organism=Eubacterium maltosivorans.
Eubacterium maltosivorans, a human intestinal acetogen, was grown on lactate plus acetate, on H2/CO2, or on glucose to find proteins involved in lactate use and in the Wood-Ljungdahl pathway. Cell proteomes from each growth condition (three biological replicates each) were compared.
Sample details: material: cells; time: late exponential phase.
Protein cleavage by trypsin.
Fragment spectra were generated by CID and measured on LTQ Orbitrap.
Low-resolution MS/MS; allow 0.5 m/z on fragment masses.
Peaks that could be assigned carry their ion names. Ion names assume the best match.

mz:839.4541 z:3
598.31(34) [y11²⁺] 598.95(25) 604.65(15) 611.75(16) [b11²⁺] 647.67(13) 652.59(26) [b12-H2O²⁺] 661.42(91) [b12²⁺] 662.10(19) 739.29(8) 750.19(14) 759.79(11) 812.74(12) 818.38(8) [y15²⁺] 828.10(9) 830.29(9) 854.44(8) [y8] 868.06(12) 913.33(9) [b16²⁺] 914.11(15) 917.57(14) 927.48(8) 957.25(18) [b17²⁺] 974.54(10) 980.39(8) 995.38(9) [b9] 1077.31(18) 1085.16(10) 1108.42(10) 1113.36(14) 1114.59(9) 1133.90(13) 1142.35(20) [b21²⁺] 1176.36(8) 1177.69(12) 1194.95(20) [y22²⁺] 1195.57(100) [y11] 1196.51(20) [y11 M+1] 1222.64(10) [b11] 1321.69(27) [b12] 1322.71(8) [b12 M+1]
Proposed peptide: KLEPVESVIINVPDEYSGTVISK
Confidence in the match: very high, 99%
Mods: none | Molecular formula: C113H186N26O38 | Calculated mass: 2515.3421 Da | Precursor error: -0.7 ppm | Cleavages seen: 9 of 22 | Organism: Eubacterium maltosivorans | Observed mass: 2515.340 Da